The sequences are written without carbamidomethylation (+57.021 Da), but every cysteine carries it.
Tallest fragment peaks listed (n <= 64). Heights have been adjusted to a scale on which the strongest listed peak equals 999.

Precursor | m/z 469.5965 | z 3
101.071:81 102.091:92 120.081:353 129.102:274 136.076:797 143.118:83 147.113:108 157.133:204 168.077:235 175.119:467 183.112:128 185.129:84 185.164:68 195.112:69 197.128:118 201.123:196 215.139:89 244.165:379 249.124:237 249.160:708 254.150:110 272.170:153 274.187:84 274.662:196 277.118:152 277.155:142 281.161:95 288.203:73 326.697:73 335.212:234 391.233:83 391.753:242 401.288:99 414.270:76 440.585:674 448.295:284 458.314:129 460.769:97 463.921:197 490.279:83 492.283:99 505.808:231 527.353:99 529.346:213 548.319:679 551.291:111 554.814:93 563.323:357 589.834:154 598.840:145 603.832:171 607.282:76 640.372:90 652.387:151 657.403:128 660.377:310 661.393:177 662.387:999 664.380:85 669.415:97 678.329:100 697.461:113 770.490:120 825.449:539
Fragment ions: y1 +R at 175.119; y5 at 669.415; y5(2+) at 335.212; y6(2+) +L at 391.753; y7(2+) +I at 448.295; y8(2+) +D at 505.808; y9(2+) +D at 563.323; y10(2+) +A at 598.840; y5-17 at 652.387; y5-17(2+) at 326.697; y9-17(2+) at 554.814; y10-18(2+) at 589.834; a2 at 183.112; a3 at 254.150; precursor-17(3+) at 463.921; imm Q at 101.071
First choice: N[-17.0265]LADDILPQLRR (0.75)
Measured neutral mass: 1405.768 Da

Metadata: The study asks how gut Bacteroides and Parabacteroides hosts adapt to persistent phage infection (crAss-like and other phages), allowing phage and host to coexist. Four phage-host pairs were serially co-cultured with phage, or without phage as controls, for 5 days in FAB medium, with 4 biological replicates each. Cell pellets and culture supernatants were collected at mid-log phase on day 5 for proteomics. Digestion of the proteins employed trypsin. The instrument was Orbitrap Exploris 480, and the fragmentation method was HCD.